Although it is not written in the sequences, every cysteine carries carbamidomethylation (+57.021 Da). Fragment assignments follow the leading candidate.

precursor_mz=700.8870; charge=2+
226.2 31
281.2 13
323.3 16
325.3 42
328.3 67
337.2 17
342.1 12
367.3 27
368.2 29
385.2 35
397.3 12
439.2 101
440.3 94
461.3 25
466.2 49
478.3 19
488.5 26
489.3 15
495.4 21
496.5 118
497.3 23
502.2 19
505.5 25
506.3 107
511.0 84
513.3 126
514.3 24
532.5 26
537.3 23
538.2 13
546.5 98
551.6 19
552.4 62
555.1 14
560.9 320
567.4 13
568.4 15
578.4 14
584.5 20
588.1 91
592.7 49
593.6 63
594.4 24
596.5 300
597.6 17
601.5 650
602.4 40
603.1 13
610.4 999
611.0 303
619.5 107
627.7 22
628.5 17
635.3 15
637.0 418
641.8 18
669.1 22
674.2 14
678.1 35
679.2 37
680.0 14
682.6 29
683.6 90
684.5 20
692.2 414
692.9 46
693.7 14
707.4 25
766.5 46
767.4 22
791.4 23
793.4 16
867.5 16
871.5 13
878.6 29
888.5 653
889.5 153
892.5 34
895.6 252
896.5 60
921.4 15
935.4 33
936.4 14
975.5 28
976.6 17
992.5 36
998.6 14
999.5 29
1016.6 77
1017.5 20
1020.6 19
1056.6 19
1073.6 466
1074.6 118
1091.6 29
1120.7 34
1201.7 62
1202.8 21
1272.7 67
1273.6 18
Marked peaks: 506.3 = y4, 635.3 = y5, 791.4 = y6, 888.5 = y7, 1016.6 = y8, 1073.6 = y9, 537.3 = y9 2+, 601.5 = y10 2+, 1272.7 = y11, 637.0 = y11 2+, 328.3 = b3, 385.2 = b4, 513.3 = b5, 610.4 = b6, 766.5 = b7, 895.6 = b8, 992.5 = b9, 1120.7 = b10, 560.9 = b10 2+, 999.5 = y8-NH3, 367.3 = b4-H2O, 368.2 = b4-NH3, 495.4 = b5-H2O, 878.6 = b8-NH3, 439.2 = b8-H2O 2+, 692.2 = parent-H2O 2+, 514.3 = b5 M+1, 767.4 = b7 M+1, 889.5 = y7 M+1, 896.5 = b8 M+1, 1017.5 = y8 M+1, 1074.6 = y9 M+1, 1273.6 = y11 M+1
Peptide call: KAKGQPREPQVY (very strong, 99%)
Theoretical neutral mass: 1399.7572 Da | Explained intensity: 67% | Cleavage: one end was not made by the enzyme | Order not fixed by the main ion series: V11-Y12

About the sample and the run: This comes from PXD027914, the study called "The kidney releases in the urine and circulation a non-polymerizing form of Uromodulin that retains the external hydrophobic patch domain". organism=Homo sapiens. The sample: method: Orbitrap Fusion Lumos, chymotrypsin digest, CID. Proteolysis was carried out with chymotrypsin. Fragmentation was done with CID. Fragment tolerance: 0.5 m/z.